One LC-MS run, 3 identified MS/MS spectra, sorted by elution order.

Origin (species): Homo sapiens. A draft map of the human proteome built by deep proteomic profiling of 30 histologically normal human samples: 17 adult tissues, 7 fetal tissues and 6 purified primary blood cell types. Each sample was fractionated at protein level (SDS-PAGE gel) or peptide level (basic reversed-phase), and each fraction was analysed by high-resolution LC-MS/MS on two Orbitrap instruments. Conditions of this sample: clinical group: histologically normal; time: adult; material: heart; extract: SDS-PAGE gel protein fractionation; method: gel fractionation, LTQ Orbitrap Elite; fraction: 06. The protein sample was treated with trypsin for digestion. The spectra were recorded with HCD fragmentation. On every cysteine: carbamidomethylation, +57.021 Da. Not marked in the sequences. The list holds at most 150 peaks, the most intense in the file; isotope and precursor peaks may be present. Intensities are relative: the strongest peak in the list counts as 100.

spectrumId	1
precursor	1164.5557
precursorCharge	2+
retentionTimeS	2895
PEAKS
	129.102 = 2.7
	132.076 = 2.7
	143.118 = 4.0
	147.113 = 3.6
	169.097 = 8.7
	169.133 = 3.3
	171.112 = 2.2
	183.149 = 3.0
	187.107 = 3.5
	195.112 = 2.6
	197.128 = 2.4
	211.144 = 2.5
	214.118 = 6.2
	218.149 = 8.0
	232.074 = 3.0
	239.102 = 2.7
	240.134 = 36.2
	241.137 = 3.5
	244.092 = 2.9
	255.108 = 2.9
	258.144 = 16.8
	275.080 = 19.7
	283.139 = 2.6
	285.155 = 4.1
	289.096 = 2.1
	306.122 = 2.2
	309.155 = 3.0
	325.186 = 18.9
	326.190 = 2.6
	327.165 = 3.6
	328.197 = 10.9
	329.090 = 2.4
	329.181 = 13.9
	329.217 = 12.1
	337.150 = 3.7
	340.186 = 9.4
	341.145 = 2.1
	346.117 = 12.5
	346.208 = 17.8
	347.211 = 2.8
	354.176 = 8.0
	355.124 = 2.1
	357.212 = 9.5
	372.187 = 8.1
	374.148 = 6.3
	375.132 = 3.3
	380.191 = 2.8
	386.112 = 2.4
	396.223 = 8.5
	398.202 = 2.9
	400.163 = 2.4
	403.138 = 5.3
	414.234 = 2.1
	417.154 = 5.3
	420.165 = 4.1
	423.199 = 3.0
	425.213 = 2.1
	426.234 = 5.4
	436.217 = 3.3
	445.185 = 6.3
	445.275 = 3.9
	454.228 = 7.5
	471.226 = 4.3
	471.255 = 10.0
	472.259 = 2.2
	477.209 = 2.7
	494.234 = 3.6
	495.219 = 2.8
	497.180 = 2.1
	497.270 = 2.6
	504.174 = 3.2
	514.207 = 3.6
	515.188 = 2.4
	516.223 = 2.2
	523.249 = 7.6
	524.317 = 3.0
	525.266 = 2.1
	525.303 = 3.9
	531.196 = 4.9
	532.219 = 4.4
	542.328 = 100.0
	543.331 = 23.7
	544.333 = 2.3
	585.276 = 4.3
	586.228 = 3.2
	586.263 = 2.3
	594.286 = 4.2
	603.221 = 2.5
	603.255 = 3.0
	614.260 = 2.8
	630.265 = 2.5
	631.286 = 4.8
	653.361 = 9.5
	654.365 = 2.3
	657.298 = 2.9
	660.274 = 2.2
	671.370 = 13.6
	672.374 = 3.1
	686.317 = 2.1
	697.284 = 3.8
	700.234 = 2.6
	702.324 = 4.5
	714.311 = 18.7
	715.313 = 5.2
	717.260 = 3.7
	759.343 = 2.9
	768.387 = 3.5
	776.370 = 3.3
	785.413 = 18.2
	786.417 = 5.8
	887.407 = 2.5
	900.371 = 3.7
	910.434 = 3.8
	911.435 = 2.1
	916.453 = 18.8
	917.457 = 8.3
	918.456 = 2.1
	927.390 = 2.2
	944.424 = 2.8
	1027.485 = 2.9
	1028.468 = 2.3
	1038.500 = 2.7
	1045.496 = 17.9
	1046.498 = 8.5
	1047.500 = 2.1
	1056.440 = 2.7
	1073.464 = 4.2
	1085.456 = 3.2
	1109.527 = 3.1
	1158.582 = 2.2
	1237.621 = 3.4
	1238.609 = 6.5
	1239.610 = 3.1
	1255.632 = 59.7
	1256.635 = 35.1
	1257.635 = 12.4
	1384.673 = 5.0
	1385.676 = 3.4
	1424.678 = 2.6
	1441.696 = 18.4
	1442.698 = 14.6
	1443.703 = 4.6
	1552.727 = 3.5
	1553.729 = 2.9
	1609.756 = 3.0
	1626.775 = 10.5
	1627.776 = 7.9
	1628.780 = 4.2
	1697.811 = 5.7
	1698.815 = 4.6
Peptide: VSAVNCAGQGEPIEMNEPVQAK, probability 99%
Mods: only the fixed ones | Source protein: Titin (TTN, Q8WZ42) | Species: Homo sapiens | Stretches of unproven order: V1-S2
Marked peaks: 129.102: y1-H2O, 143.118: int AV-CO, 147.113: y1, 169.097: b2-H2O, 169.133: int PV-CO, 171.112: int AV, 183.149: int PI-CO, 187.107: b2, 197.128: int PV, 211.144: int PI, 214.118: int VN, 218.149: y2, 232.074: int CA, 240.134: b3-H2O, 241.137: b3-H2O M+1, 244.092: int NE, 258.144: b3, 275.080: int NC, 285.155: int AVN, 289.096: int CAG, 325.186: int PVQ, 326.190: int PVQ M+1, 328.197: y3-H2O, 329.181: y3-NH3, 329.217: a4, 340.186: int EPI, 341.145: int NEP, 346.117: int NCA, 346.208: y3, 347.211: y3 M+1, 357.212: b4, 372.187: int SAVN, 374.148: int VNC, 375.132: int EMN, 396.223: int PVQA, 403.138: int NCAG, 417.154: int CAGQ, 445.185: int AVNC, 445.275: y4, 454.228: b5-NH3, 471.226: int PIEM, 471.255: b5, 472.259: b5 M+1, 504.174: int EMNE, 525.303: y5-NH3, 542.328: y5, 543.331: y5 M+1, 544.333: y5 M+2, 614.260: b6-NH3, 631.286: b6, 653.361: y6-H2O, 654.365: y6-H2O M+1, 671.370: y6, 672.374: y6 M+1, 702.324: b7, 714.311: int PIEMNE, 715.313: int PIEMNE M+1, 759.343: b8, 768.387: y7-NH3, 776.370: y14-H2O^2, 785.413: y7, 786.417: y7 M+1, 887.407: b9, 916.453: y8, 917.457: y8 M+1, 918.456: y8 M+2, 927.390: b10-NH3, 944.424: b10, 1027.485: y9-H2O, 1028.468: y9-NH3, 1045.496: y9, 1046.498: y9 M+1, 1047.500: y9 M+2, 1056.440: b11-NH3, 1073.464: b11, 1158.582: y10, 1237.621: y11-H2O, 1238.609: y11-NH3, 1239.610: y11-NH3 M+1, 1255.632: y11, 1256.635: y11 M+1, 1257.635: y11 M+2, 1384.673: y12, 1385.676: y12 M+1, 1424.678: y13-NH3, 1441.696: y13, 1442.698: y13 M+1, 1443.703: y13 M+2, 1552.727: y14-NH3, 1553.729: y14-NH3 M+1, 1609.756: y15-NH3, 1626.775: y15, 1627.776: y15 M+1, 1628.780: y15 M+2, 1697.811: y16, 1698.815: y16 M+1

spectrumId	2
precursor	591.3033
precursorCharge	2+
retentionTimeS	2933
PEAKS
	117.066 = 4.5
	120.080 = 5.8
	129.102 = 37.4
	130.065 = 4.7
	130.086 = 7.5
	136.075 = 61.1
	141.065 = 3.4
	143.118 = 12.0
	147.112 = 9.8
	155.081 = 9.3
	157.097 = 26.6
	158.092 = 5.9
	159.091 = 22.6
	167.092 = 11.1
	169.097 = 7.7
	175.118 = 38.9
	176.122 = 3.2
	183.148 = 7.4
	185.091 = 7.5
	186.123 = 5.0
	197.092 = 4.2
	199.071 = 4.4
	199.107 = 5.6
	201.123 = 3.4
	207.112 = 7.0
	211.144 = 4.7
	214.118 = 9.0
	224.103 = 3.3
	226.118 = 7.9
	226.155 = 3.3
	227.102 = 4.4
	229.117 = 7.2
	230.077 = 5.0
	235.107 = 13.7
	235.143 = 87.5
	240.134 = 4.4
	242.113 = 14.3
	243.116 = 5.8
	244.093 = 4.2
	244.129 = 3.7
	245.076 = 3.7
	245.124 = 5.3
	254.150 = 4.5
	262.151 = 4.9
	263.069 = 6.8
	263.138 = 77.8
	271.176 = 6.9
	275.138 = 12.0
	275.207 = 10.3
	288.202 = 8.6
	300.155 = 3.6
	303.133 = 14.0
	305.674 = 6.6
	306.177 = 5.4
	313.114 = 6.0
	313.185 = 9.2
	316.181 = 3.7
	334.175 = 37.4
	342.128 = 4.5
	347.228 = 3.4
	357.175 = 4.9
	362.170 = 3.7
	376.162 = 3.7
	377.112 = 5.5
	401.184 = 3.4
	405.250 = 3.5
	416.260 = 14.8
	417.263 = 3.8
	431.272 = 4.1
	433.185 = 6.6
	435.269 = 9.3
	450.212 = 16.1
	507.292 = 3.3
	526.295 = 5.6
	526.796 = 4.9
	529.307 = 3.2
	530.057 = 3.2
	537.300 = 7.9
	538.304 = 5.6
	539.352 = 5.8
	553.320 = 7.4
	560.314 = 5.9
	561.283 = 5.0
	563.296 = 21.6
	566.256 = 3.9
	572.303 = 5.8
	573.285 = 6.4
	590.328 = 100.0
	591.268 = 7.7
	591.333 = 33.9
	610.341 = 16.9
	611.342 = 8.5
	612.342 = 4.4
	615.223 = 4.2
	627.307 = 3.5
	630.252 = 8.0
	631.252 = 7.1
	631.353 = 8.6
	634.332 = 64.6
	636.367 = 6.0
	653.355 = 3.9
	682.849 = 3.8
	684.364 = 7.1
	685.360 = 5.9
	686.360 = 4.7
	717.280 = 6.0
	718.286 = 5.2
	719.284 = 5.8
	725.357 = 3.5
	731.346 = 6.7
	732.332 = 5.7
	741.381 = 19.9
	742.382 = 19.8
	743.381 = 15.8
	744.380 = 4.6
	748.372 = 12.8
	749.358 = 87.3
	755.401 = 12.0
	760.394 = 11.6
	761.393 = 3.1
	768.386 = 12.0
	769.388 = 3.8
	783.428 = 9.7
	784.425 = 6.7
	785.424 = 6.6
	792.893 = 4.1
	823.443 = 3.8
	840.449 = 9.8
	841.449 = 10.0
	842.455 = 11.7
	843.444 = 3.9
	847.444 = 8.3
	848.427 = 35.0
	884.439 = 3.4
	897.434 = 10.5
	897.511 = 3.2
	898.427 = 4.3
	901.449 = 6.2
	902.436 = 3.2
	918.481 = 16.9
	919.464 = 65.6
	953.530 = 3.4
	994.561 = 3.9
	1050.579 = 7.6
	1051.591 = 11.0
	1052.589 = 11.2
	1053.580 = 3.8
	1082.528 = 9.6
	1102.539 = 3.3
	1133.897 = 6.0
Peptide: VYAVN[+0.9840]AIGMSR, probability 99%
Mods: deamidation on N5 | Source protein: Myosin-binding protein C, cardiac-type (MYBPC3, Q14896) | Species: Homo sapiens | Stretches of unproven order: G8-M9
Marked peaks: 136.075: Y immonium, 158.092: y1-NH3, 175.118: y1, 176.122: y1 M+1, 207.112: int YA-CO, 235.107: int YA, 235.143: a2, 262.151: y2, 263.138: b2, 300.155: int N[+0.9840]AI, 334.175: b3, 357.175: int AVN[+0.9840]A, 376.162: y3-NH3, 433.185: y4-NH3, 450.212: y4, 563.296: y5, 634.332: y6, 731.346: y7-H2O, 732.332: y7-NH3, 749.358: y7, 848.427: y8, 901.449: y9-H2O, 902.436: b9-H2O, 919.464: y9, 1082.528: y10

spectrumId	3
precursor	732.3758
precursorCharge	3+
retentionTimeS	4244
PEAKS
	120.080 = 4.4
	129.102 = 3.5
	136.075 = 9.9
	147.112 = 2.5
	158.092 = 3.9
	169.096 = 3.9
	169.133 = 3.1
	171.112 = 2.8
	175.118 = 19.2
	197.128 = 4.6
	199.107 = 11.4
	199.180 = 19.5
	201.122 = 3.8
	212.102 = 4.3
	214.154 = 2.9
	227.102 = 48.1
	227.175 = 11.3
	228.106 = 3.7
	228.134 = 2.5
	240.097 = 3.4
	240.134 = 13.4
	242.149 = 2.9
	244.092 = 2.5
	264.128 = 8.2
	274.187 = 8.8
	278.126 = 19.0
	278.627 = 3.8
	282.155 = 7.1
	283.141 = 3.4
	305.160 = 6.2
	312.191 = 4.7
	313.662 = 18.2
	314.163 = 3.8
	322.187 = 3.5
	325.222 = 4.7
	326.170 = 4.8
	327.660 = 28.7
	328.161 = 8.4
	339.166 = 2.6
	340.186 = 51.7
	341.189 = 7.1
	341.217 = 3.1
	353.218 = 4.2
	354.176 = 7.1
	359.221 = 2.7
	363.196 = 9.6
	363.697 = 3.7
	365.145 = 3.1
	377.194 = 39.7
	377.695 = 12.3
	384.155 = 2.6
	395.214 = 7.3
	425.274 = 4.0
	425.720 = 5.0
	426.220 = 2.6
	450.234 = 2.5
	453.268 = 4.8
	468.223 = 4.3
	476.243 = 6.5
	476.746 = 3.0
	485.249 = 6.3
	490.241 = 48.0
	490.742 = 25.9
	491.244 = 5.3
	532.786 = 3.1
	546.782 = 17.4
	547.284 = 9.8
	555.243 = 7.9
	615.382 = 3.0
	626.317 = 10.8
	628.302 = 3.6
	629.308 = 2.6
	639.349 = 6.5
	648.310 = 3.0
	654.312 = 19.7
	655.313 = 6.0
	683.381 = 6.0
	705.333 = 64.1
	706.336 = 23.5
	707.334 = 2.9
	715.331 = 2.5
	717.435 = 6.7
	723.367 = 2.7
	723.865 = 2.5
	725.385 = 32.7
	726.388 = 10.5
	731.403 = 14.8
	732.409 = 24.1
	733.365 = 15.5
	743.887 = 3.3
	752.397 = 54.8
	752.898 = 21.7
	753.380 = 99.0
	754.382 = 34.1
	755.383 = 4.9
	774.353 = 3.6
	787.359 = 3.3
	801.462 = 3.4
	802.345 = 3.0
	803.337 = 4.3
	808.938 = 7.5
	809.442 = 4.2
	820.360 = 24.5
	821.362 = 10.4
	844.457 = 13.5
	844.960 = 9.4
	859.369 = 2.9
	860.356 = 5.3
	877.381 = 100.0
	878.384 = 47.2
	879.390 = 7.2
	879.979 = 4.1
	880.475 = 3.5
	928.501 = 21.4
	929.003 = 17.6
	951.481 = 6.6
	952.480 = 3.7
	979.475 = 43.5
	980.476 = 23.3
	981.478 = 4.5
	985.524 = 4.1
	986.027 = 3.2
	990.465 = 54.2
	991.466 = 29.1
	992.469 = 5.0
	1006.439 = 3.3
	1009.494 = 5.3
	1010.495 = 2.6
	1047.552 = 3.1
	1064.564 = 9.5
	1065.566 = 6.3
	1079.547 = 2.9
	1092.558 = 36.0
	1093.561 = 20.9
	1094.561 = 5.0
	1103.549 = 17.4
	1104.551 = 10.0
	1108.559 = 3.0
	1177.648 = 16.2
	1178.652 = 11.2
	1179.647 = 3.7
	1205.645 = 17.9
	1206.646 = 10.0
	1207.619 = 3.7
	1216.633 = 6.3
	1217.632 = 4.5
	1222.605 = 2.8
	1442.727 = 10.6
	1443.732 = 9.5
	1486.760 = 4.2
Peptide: RTHCVVPELIIGN[+0.9840]GYYFR, probability 99%
Mods: deamidation on N13 | Source protein: Myosin-binding protein C, cardiac-type (MYBPC3, Q14896) | Species: Homo sapiens | Stretches of unproven order: R1-H3
Marked peaks: 120.080: F immonium, 136.075: Y immonium, 158.092: y1-NH3, 169.133: int VP-CO, 171.112: int IG, 175.118: y1, 197.128: int VP, 199.107: int PE-CO, 199.180: int LI-CO, 227.102: int PE, 227.175: int LI, 228.106: int PE M+1, 278.126: b4^2, 278.627: b4^2 M+1, 305.160: y2-NH3, 322.187: y2, 326.170: int VPE, 327.660: b5^2, 328.161: b5^2 M+1, 340.186: int PEL, 341.189: int PEL M+1, 377.194: b6^2, 377.695: b6^2 M+1, 384.155: int GYY, 395.214: b3, 425.720: b7^2, 426.220: b7^2 M+1, 453.268: int PELI, 468.223: y3-NH3, 485.249: y3, 490.241: b8^2, 490.742: b8^2 M+1, 491.244: b8^2 M+2, 546.782: b9^2, 547.284: b9^2 M+1, 555.243: b4, 626.317: a5, 648.310: y4, 654.312: b5, 655.313: b5 M+1, 705.333: y5, 706.336: y5 M+1, 707.334: y5 M+2, 725.385: a6, 726.388: a6 M+1, 753.380: b6, 754.382: b6 M+1, 755.383: b6 M+2, 803.337: y6-NH3, 820.360: y6, 821.362: y6 M+1, 860.356: y7-NH3, 877.381: y7, 878.384: y7 M+1, 879.390: y7 M+2, 951.481: a8, 952.480: a8 M+1, 979.475: b8, 980.476: b8 M+1, 981.478: b8 M+2, 990.465: y8, 991.466: y8 M+1, 992.469: y8 M+2, 1064.564: a9, 1065.566: a9 M+1, 1092.558: b9, 1093.561: b9 M+1, 1094.561: b9 M+2, 1103.549: y9, 1104.551: y9 M+1, 1177.648: a10, 1178.652: a10 M+1, 1179.647: a10 M+2, 1205.645: b10, 1206.646: b10 M+1, 1216.633: y10, 1217.632: y10 M+1, 1442.727: y12, 1443.732: y12 M+1